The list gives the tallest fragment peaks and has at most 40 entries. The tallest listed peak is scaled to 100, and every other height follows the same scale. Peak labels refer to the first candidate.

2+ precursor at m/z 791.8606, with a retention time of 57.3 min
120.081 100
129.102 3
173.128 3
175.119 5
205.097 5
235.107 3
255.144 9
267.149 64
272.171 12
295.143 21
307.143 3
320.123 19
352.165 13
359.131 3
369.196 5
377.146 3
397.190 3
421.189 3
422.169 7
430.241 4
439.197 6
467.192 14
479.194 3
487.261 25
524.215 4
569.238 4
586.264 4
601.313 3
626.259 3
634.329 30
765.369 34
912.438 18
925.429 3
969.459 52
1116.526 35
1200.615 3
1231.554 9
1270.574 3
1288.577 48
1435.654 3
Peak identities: 120.081 = imm F; 267.149 = a2; 969.459 = y9; 1288.577 = y12; 1116.526 = y10; 765.369 = y7; 634.329 = y6; 487.261 = y5; 295.143 = b2; 320.123 = internal FGD; 912.438 = y8; 467.192 = b4; 352.165 = b3; 272.171 = y2; 1231.554 = y11; 255.144 = y2-NH3; 439.197 = a4; 205.097 = internal FG; 175.119 = y1; 430.241 = y4; 1270.574 = y12-H2O; 1435.654 = y13; 377.146 = internal GDFG
Rank 1: FFGDFGFMFGGTPR
Confidence: 0.99
Runners-up: nothing close
Elemental formula: C77H99N17O18S | Calculated monoisotopic mass: 1581.7075 Da | Precursor error: -0.5 ppm | Cleavages seen: 12 of 13 | Taxon: Homo sapiens | Precursor neutral mass: 1581.707 Da | Stretches of unproven order: G11-T12

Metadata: The sample material stems from Homo sapiens. The fragmentation method was HCD.